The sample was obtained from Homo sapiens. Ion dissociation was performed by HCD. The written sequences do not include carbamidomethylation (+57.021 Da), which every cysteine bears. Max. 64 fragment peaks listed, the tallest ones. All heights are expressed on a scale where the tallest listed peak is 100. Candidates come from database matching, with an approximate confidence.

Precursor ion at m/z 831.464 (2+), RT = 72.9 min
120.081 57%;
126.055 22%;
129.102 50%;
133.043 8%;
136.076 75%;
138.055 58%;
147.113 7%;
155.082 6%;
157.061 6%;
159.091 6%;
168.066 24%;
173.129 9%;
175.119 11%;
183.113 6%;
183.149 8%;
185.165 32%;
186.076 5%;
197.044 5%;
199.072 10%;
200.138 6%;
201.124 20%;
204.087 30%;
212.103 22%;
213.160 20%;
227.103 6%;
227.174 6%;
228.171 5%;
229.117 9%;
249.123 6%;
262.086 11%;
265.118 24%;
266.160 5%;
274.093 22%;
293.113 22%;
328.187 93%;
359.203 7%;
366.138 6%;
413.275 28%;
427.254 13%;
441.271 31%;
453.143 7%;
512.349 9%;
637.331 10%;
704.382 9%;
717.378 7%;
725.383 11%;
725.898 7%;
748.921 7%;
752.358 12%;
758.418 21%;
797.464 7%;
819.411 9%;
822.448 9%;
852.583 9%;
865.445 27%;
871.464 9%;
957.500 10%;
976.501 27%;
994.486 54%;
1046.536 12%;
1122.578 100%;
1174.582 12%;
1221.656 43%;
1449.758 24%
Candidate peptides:
#1 IVDLVKELDRDTVF | 90%
Elemental formula: C75H124N18O24 | Calculated mass: 1660.9036 Da | Matched intensity: 50% | Protein's organism: Homo sapiens | Precursor neutral mass: 1660.913 Da | Order not fixed by the main ion series: I1-V2, R10-V13
Fragment ions: 120.081 imm F | 173.129 internal TV-CO | 183.113 internal TV-H2O | 185.165 a2 | 201.124 internal TV | 213.160 b2 | 228.171 internal VK | 229.117 internal DL | 328.187 b3 | 413.275 a4 | 427.254 internal VDLV | 441.271 b4 | 637.331 y5 | 725.383 y12++ | 748.921 b13++ | 752.358 y6 | 822.448 precursor-H2O++ | 865.445 y7 | 994.486 y8 | 1122.578 y9 | 1221.656 y10 | 1449.758 y12